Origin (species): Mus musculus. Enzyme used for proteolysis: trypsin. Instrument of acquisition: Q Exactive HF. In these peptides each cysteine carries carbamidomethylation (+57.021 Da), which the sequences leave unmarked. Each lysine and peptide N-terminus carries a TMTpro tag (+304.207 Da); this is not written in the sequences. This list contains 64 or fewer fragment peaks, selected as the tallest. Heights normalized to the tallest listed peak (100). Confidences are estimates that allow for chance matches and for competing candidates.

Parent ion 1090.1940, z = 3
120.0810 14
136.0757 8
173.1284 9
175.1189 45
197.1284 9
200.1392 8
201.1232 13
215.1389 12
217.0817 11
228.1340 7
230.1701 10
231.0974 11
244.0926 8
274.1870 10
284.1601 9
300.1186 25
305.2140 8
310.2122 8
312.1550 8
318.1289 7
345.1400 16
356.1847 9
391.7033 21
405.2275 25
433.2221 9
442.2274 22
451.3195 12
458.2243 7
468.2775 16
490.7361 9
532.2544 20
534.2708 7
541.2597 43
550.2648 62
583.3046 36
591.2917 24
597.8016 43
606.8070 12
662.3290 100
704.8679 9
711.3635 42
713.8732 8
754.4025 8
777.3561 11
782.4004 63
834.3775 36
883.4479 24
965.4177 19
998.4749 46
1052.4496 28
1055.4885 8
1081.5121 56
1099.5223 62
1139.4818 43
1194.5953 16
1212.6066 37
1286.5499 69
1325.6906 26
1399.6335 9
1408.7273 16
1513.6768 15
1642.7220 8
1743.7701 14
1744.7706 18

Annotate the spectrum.
120.0810 immonium F; 136.0757 immonium Y; 173.1284 internal TV-CO; 175.1189 y1; 197.1284 internal TI-H2O; 200.1392 internal NI-CO; 201.1232 internal TV; 215.1389 internal TI; 217.0817 internal TD; 228.1340 internal NI; 231.0974 internal TE; 244.0926 internal DQ; 274.1870 y2; 300.1186 internal TDT-H2O; 305.2140 tag ion; 318.1289 internal TDT; 345.1400 internal TEN; 405.2275 y3; 458.2243 internal TENI; 468.2775 b1; 534.2708 y4; 583.3046 b2; 591.2917 y5; 662.3290 y6; 711.3635 b3; 754.4025 a4; 777.3561 y7; 782.4004 b4; 834.3775 y8; 883.4479 b5; 965.4177 y9; 998.4749 b6; 1052.4496 y10; 1081.5121 b7-H2O; 1099.5223 b7; 1139.4818 y11; 1194.5953 b8-H2O; 1212.6066 b8; 1286.5499 y12; 1325.6906 b9; 1399.6335 y13; 1408.7273 b10-H2O; 1513.6768 y14; 1642.7220 y15; 1743.7701 y16; 1744.7706 y16 M+1

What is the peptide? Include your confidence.
#1 YDQATDTILTVTENIFSSMGDAGEMVR, very strong

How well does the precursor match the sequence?
Taking 1090.1939 as the calculated m/z, the error equals +0.1 ppm.

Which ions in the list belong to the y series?
y1, y2, y3, y4, y5, y6, y7, y8, y9, y10, y11, y12, y13, y14, y15 and y16.

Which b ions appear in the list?
b1, b2, b3, b4, b5, b6, b7, b8 and b9.

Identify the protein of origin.
Talin-1 (Tln1, P26039), residues 798 to 824.